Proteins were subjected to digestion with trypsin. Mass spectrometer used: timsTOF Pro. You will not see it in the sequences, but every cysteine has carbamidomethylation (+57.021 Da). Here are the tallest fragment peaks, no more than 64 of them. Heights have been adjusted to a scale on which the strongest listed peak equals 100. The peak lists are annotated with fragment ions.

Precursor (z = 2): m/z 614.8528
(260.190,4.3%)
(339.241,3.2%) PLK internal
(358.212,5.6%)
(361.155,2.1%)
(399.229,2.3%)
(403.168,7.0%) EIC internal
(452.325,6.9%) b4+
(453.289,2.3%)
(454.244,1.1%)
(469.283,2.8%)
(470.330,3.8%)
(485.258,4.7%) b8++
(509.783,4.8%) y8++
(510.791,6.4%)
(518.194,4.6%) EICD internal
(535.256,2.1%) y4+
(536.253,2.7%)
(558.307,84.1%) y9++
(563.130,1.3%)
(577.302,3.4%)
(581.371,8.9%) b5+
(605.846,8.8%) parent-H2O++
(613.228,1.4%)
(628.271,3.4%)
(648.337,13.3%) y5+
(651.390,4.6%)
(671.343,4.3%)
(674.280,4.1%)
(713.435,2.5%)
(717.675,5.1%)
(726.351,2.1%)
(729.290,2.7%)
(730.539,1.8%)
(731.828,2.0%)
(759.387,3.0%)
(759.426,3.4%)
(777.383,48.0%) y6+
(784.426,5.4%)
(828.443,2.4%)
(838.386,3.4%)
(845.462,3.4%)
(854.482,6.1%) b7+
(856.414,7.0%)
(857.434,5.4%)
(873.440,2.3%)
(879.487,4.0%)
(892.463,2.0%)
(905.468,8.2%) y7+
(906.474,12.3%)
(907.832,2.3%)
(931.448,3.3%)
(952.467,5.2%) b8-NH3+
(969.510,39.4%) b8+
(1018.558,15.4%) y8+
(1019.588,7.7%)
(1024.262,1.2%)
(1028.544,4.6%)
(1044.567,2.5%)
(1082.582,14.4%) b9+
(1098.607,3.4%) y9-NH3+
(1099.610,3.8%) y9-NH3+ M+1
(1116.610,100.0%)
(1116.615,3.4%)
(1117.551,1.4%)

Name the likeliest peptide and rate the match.
1. IPLKEICDIK: 0.99

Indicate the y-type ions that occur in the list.
y4, y5, y6, y7, y8 and y9.